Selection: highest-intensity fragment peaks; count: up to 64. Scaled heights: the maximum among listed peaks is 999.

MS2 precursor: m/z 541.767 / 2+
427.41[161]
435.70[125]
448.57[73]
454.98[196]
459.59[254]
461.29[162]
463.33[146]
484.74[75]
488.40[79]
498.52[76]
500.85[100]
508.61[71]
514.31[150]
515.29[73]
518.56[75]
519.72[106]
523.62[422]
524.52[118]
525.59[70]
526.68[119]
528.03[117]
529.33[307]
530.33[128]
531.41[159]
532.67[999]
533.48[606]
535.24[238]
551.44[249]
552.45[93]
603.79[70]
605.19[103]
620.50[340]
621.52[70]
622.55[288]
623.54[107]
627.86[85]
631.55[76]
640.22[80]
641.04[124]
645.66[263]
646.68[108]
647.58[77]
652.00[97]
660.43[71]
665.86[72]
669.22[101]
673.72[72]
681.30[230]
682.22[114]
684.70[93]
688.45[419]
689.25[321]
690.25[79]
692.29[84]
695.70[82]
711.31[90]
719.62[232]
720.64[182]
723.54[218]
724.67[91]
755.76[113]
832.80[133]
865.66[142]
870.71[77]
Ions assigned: y4 (551.44), y5 (622.55), y6 (723.54), y7 (870.71), b4 (461.29), b5-H2O (514.31), p-H2O 2+ (532.67), y4 13C (552.45), y5 13C (623.54), y6 13C (724.67)
Candidate: DPFTAYVNR [secure, 98%]
Modifications: none
Calculated mass: 1081.5193 Da
Intensity explained: 23%
Backbone bonds with an ion: 4 of 8
Precursor neutral mass: 1081.519 Da

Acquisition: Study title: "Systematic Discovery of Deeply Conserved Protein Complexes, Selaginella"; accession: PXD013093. The sample was taken from Selaginella moellendorffii. Sample conditions: run type: fraction series; material: green tissue; extract: native protein extract, size exclusion chromatography; fraction: SEC fraction 06. The proteins were cleaved with trypsin. Tandem mass spectra were obtained on Orbitrap Fusion Lumos. Low-resolution MS/MS; allow 0.5 m/z on fragment masses.